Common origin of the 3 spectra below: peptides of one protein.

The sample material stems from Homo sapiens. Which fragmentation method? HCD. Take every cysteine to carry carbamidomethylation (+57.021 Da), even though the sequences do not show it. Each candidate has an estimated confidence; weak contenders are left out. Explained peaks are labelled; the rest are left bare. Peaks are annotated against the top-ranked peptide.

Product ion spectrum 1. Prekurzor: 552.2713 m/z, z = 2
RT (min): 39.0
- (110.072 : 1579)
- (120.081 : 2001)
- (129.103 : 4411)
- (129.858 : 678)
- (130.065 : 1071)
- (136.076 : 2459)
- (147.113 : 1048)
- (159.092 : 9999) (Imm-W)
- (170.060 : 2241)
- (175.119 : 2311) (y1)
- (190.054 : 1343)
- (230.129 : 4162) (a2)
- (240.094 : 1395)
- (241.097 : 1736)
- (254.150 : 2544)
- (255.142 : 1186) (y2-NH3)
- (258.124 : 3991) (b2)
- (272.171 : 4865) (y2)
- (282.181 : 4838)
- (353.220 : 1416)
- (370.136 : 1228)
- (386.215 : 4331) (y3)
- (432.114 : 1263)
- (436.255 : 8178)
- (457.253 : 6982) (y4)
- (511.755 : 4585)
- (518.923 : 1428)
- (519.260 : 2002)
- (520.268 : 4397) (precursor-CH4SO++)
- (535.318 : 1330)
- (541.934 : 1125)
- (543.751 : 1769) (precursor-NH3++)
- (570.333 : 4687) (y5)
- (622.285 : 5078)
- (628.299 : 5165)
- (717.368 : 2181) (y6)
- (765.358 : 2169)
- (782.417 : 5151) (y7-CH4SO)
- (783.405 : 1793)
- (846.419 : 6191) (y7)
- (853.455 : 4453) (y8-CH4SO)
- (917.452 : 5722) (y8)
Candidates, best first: {"WAEM(ox)LANPR": "very high, 99%"}

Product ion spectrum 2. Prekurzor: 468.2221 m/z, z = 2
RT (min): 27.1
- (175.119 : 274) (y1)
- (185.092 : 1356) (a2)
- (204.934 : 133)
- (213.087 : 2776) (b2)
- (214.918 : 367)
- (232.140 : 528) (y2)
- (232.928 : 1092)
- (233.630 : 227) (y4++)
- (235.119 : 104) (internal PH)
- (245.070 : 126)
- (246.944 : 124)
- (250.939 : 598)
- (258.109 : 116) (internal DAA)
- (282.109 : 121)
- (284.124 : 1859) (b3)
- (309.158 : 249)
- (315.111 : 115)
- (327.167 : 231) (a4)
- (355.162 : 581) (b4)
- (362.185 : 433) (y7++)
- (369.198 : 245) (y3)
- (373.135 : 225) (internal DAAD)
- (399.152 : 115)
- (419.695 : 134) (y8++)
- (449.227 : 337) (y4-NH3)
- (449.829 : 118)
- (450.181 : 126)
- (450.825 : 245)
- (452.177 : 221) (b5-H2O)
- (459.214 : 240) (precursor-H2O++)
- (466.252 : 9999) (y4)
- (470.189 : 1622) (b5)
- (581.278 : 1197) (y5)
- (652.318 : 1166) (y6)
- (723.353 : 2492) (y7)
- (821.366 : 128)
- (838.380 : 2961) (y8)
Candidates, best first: {"PDAADPHGR": "very high, 99%"}

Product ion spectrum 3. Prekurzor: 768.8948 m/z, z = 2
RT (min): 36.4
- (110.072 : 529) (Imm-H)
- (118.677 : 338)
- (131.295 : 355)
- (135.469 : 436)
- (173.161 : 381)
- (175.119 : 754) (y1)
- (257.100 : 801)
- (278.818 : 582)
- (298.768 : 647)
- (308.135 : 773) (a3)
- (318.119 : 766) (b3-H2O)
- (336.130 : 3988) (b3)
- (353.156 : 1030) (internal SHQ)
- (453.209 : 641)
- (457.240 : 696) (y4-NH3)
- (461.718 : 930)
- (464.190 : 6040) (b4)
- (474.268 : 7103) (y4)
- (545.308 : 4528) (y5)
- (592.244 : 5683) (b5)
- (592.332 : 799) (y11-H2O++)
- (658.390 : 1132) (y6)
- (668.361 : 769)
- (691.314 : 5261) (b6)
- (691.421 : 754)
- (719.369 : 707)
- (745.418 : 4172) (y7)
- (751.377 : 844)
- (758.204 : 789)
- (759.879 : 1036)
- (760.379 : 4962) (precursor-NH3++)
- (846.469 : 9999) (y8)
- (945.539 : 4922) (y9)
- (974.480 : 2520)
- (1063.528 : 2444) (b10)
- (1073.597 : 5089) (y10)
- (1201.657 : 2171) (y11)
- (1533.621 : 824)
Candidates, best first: {"(pyro)-QSHQQVTSLAPTTR": "very high, 99%"}

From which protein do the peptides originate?
Synaptotagmin-3 (SYT3, Q9BQG1).

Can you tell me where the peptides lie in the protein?
QSHQQVTSLAPTTR (212-225), PDAADPHGR (539-547), WAEMLANPR (550-558).

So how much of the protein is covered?
Residue count: 32 covered of 590 total (5%).